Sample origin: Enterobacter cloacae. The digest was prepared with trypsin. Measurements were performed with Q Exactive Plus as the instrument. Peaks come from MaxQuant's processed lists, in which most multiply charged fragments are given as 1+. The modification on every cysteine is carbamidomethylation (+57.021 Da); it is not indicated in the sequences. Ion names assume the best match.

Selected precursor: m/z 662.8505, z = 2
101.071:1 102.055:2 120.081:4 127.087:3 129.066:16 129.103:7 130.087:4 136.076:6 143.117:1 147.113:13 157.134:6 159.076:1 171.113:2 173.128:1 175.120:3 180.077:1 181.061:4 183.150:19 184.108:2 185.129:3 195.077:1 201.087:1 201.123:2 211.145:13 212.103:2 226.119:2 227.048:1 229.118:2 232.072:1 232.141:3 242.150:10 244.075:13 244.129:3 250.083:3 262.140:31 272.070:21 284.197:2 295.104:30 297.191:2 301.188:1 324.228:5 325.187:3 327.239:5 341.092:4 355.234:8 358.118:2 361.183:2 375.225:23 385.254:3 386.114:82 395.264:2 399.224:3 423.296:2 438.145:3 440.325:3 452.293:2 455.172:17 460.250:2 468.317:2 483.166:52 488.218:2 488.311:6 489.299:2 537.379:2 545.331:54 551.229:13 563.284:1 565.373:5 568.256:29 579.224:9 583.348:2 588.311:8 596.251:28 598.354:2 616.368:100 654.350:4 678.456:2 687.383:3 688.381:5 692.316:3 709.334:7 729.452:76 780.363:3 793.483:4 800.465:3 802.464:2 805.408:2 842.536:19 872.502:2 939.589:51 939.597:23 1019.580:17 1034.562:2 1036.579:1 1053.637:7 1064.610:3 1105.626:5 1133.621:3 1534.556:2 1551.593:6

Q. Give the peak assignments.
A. y1 +K at 147.113, y2 +D at 262.140, y3 +L at 375.225, y4 +L at 488.311, y5 +G at 545.331, y6 +A at 616.368, y7 +L at 729.452, y8 +L at 842.536, y9 +P at 939.589, y10 +N at 1053.637, b2 +(pyro)-QC at 272.070, b3 +N at 386.114, b4 +P at 483.166, b5 +L at 596.251, b6 +L at 709.334, y1-H2O at 129.103, y1-NH3 at 130.087, y2-H2O at 244.129, y6-H2O at 598.354, b5-NH3 at 579.224, a2 at 244.075, a3 at 358.118, a4 at 455.172, a5 at 568.256, internal AG at 129.066, internal GL-CO at 143.117, internal LA-CO at 157.134, internal GL at 171.113, internal PL-CO at 183.150, internal NP-CO at 184.108, internal LA at 185.129, internal LD-CO at 201.123, internal PL at 211.145, internal NP at 212.103, internal LD at 229.118, internal LAG at 242.150, internal GLL at 284.197, internal PLL at 324.228, internal NPL at 325.187, internal LLAG at 355.234, internal PLLA at 395.264, internal GLLD at 399.224, internal PLLAGL at 565.373, Q immonium at 101.071

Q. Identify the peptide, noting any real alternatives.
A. (pyro)-QCNPLLAGLLDK
Certainty: confident, 99%
Alternative assignments: none found

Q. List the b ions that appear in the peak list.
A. b2, b3, b4, b5 and b6.

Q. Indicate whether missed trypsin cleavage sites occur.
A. Missed cleavages: none.

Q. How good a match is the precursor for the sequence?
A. The error is +0.6 ppm relative to the theoretical m/z of 662.8501.